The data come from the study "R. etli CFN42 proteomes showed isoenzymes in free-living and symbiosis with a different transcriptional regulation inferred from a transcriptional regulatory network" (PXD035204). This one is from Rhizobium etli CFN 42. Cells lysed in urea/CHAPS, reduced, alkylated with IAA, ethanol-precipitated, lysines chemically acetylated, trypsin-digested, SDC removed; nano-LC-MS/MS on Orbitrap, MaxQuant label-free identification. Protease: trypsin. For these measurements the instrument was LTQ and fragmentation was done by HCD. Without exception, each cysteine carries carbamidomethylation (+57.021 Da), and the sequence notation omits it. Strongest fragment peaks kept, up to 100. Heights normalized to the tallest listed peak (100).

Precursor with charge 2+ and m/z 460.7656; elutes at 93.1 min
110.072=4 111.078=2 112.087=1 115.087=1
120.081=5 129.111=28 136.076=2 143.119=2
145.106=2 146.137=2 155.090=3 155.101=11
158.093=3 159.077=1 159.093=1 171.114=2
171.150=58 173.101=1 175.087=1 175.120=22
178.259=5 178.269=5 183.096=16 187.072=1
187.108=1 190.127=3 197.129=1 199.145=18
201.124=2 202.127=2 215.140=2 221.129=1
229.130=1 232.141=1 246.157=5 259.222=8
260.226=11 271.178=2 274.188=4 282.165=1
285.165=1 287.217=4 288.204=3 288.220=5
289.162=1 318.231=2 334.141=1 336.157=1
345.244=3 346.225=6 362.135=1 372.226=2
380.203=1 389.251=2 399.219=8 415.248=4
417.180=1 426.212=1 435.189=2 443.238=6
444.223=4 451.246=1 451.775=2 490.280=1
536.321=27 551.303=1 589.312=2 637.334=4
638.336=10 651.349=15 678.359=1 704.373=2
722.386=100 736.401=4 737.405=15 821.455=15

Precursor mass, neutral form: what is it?
Using (m/z − 1.00728) × 2, the mass is 919.517 Da.

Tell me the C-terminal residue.
The residue is arginine (R).

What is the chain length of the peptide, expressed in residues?
Residue count: 8.

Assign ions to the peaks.
| m/z | ion |
|---|---|
| 112.087 | R-NH3 immonium |
| 120.081 | F immonium |
| 143.119 | int. VA-CO |
| 158.093 | y1-NH3 |
| 159.077 | int. AD-CO |
| 171.114 | int. VA |
| 171.150 | a2 |
| 175.120 | y1 |
| 187.072 | int. AD |
| 197.129 | int. TL-H2O |
| 199.145 | b2 |
| 215.140 | int. TL |
| 271.178 | y2-NH3 |
| 288.204 | y2 |
| 334.141 | int. ADF |
| 372.226 | y3-NH3 |
| 389.251 | y3 |
| 435.189 | int. ADFT |
| 536.321 | y4 |
| 651.349 | y5 |
| 704.373 | y6-H2O |
| 722.386 | y6 |
| 821.455 | y7 |

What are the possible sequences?
VVADFTLR
Estimated probability: 0.99
Other possibilities: none

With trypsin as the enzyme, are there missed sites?
None.

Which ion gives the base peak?
m/z 722.386, ion y6, the last 6 residues (ADFTLR), charge 1+.

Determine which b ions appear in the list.
b2.

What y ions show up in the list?
y1, y2, y3, y4, y5, y6 and y7.